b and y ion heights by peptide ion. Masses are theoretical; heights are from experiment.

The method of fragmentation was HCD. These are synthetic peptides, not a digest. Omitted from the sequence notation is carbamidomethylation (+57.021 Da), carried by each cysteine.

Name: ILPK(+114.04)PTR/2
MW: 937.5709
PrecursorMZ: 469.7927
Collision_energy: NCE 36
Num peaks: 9
175.119 8 y1
227.175 6 b2
308.182 1 y4++
356.709 73 y5++
373.219 43 y3
413.251 2 y6++
615.357 15 y4
712.410 100 y5
825.494 2 y6

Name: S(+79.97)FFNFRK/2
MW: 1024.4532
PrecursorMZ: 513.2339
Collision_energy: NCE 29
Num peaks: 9
147.113 22 y1
282.666 4 y4++
303.214 6 y2
356.200 24 y5++
429.735 16 y6++
450.282 14 y3
564.325 100 y4
711.394 46 y5
858.462 6 y6

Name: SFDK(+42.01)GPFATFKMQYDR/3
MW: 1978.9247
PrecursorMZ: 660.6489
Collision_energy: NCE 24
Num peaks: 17
175.119 2 y1
235.108 14 b2
350.135 5 b3
520.240 6 b4
544.763 3 y8++
577.262 2 b5
580.282 4 y9++
581.268 2 y4
653.816 2 y10++
702.342 22 y11++
712.308 4 y5
730.853 80 y12++
815.906 32 y13++
840.403 3 y6
873.419 100 y14++
987.472 2 y7
1088.519 2 y8

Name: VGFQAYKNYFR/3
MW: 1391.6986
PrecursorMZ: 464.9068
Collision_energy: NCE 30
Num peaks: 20
157.097 19 b2
175.119 32 y1
243.129 6 y3++
304.166 6 b3
322.187 40 y2
364.198 11 y5++
432.224 8 b4
445.730 20 y6++
481.248 5 y7++
485.251 100 y3
503.261 10 b5
536.267 38 b9++
545.277 3 y8++
618.812 14 y9++
647.322 26 y10++
666.325 4 b6
727.389 59 y5
890.452 48 y6
961.489 74 y7
1089.548 20 y8

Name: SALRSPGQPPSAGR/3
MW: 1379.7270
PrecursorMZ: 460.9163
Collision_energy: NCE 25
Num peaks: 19
159.076 11 b2
244.135 7 y5++
292.661 100 y6++
303.178 1 y3
335.188 2 b7++
390.210 9 y4
399.217 17 b8++
428.262 2 b4
447.743 3 b9++
487.262 42 y5
515.294 4 b5
555.294 3 y11++
584.315 69 y6
603.815 6 b13++
611.836 15 y12++
612.346 9 b6
647.355 1 y13++
669.368 14 b7
797.426 49 b8

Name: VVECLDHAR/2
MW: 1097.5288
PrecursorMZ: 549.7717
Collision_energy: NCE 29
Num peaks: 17
175.119 5 y1
199.144 37 b2
246.156 6 y2
328.187 6 b3
383.215 21 y3
386.182 13 y6++
450.703 43 y7++
488.217 3 b4
498.242 18 y4
500.237 40 y8++
611.326 17 y5
716.328 2 b6
771.357 37 y6
853.387 2 b7
900.399 100 y7
924.424 2 b8
999.468 9 y8

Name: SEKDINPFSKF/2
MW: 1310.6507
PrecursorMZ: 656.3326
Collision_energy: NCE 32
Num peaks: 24
166.086 49 y1
217.082 26 b2
294.181 63 y2
344.169 5 b6++
345.177 10 b3
381.213 51 y3
392.695 12 b7++
460.204 55 b4
509.746 3 b9++
528.282 10 y4
548.295 64 y9++
573.288 36 b5
573.793 5 b10++
612.817 7 y10++
625.334 100 y5
687.331 85 b6
739.377 43 y6
784.384 12 b7
852.461 30 y7
931.452 33 b8
967.488 72 y8
1018.484 33 b9
1095.583 35 y9
1146.579 5 b10